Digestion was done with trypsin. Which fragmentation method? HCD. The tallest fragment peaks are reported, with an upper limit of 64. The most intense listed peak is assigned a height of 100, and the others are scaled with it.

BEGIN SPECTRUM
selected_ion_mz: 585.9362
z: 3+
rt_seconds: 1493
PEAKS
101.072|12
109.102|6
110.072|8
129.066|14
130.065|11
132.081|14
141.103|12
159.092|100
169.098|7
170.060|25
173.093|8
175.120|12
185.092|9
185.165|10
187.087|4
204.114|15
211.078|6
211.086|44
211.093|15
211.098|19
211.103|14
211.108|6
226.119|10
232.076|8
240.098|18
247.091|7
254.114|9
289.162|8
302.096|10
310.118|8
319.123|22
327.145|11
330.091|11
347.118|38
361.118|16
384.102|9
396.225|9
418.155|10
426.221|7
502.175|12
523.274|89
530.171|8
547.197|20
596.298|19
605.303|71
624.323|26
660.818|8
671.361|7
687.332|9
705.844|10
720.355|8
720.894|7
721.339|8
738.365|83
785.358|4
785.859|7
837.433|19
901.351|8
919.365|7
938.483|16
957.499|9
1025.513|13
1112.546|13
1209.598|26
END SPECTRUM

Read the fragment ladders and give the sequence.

For the precursor at m/z 585.9362 in charge state 3+, the neutral mass is 1754.787 Da.

y ladder, starting at 19.018 for water plus a proton, read from the C-terminus:
y1 175.120: +156.102 = R
y2 289.162: +114.042 = N
y3 426.221: +137.059 = H
y4 523.274: +97.053 = P
y5 624.323: +101.049 = T
y6 738.365: +114.042 = N
y7 837.433: +99.068 = V
y8 938.483: +101.050 = T
y9 1025.513: +87.030 = S
y10 1112.546: +87.033 = S
y11 1209.598: +97.052 = P
Whole peptide (MH+) minus the last y ion: 546.20 = an unassigned stretch

b ladder (N-terminus first), start = proton (1.007):
b2 347.118: +346.111 = possibly C(+57.02) + W
b3 418.155: +71.037 = A
b4 547.197: +129.042 = E
b(n) 919.365: +372.168 = a mass that would fit W + W

What the steps support is [346.111 Da]AEPSSTVNTPHNR; they leave the rest open.

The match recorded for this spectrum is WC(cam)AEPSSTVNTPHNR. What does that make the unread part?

346.111 = WC(cam) (calculated 346.110)
The peptide's calculated mass is 1754.779 Da.

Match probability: 99%
Marked peaks: 110.072: imm. H | 159.092: imm. W | 175.120: y1+ | 185.092: internal PS | 232.076: internal C(cam)A | 289.162: y2+ | 319.123: a2+ | 347.118: b2+ | 361.118: internal C(cam)AE | 418.155: b3+ | 426.221: y3+ | 523.274: y4+ | 547.197: b4+ | 596.298: y11-H2O++ | 605.303: y11++ | 624.323: y5+ | 660.818: y12-H2O++ | 720.355: y6-H2O+ | 721.339: y6-NH3+ | 738.365: y6+ | 785.358: y14++ | 785.859: y14++ iso1 | 837.433: y7+ | 901.351: b8-H2O+ | 919.365: b8+ | 938.483: y8+ | 1025.513: y9+ | 1112.546: y10+ | 1209.598: y11+